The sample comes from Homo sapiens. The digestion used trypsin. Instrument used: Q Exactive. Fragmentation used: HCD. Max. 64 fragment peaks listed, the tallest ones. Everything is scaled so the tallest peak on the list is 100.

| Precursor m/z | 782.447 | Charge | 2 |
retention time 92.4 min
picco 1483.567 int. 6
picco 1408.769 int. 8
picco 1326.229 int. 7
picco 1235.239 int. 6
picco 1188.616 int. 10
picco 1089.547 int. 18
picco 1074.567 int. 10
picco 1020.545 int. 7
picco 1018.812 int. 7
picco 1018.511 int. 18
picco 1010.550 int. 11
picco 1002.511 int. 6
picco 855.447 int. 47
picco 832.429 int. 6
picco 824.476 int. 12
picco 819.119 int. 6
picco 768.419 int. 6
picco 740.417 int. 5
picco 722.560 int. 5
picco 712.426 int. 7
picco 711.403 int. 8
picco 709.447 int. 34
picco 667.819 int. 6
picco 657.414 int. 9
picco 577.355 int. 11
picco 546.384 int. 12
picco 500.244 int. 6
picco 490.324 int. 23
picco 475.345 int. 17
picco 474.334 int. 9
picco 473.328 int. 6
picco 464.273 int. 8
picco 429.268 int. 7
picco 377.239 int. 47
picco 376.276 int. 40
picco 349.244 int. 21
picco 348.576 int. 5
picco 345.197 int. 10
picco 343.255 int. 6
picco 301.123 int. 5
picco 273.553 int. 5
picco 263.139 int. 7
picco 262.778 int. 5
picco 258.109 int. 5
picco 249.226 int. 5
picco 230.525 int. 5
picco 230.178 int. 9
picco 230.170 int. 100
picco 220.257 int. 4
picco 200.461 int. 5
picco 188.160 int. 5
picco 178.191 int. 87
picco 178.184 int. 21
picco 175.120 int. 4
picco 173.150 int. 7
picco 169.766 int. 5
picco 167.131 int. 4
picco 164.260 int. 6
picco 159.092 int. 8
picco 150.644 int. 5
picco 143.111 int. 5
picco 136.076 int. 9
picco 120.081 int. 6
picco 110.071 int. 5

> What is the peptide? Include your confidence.
[TMT6plex]-FLSYDYAVK[TMT6plex]
Chance of being right: 99%
Lower-ranked matches: -

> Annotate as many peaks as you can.
- 230.170: intact tag
- 377.239: b1
- 855.447: b5
- 376.276: y1
- 709.447: y4
- 490.324: b2
- 349.244: a1
- 1018.511: b6
- 1089.547: b7
- 475.345: y2
- 824.476: y5
- 546.384: y3
- 577.355: b3
- 1188.616: b8
- 1074.567: y7
- 136.076: imm Y
- 712.426: a4
- 120.081: imm F
- 740.417: b4

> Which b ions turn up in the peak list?
b1, b2, b3, b4, b5, b6, b7 and b8.

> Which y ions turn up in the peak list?
y1, y2, y3, y4, y5 and y7.

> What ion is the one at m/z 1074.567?
The m/z 1074.567 peak is y7, meaning the last 7 residues (SYDYAVK), charge 1+.